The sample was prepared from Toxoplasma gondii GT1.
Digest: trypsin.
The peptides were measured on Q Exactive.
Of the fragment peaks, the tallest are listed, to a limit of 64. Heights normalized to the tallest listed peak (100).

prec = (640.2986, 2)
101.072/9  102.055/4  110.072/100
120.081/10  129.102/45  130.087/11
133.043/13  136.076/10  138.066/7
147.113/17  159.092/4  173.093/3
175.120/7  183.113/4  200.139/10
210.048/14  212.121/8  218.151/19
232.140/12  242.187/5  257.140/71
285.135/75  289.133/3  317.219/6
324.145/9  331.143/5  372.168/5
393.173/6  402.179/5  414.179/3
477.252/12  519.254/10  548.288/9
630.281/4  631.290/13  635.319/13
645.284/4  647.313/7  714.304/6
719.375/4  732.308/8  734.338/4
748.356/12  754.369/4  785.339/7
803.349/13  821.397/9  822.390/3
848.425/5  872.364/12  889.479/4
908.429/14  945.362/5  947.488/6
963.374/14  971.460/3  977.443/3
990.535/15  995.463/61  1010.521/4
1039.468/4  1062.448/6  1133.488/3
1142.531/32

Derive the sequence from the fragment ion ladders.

Precursor (2+) at m/z 640.2986: neutral mass 1278.583 Da.

Take water plus a proton (19.018) as the start and read the y series from the C-terminus:
y1 147.113: +128.095 = K
y2 218.151: +71.038 = A
y3 317.219: +99.068 = V
y4 477.252: +160.033 = C(+57.02)
y5 548.288: +71.036 = A
y6 635.319: +87.031 = S
y7 821.397: +186.078 = W
y8 908.429: +87.032 = S
y9 995.463: +87.034 = S
y10 1142.531: +147.068 = F
Between the last y ion and the whole peptide (MH+): 137.06 = H

Stepping through the b ions from the N-terminus, beginning from a proton (1.007):
b2 285.135: +284.128 = a gap, perhaps F + H
b3 372.168: +87.033 = S
b5 645.284: +273.116 = a gap, perhaps C(+57.02) + L/I, or S + W
b6 732.308: +87.024 = S
b7 803.349: +71.041 = A
b8 963.374: +160.025 = C(+57.02)
b9 1062.448: +99.074 = V
b10 1133.488: +71.040 = A
How far from the last b ion to MH+ minus water? 128.09 = K

The peptide comes out as HFSSWSAC(cam)VAK, calculated mass 1278.582 Da.

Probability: 0.99
Fragment annotation:
- H immonium, 110.072
- F immonium, 120.081
- y1-18, 129.102
- y1-17, 130.087
- C(cam) immonium, 133.043
- y1, 147.113
- W immonium, 159.092
- y2-18, 200.139
- y2, 218.151
- a2, 257.140
- b2, 285.135
- y3, 317.219
- internal AC(cam)V, 331.143
- b3, 372.168
- b7-18^2, 393.173
- b7^2, 402.179
- y4, 477.252
- y5, 548.288
- parent-18^2, 631.290
- y6, 635.319
- b5, 645.284
- b6-18, 714.304
- b6, 732.308
- b7-18, 785.339
- b7, 803.349
- y7, 821.397
- y8, 908.429
- b8-18, 945.362
- b8, 963.374
- y9-18, 977.443
- y9, 995.463
- b9, 1062.448
- b10, 1133.488
- y10, 1142.531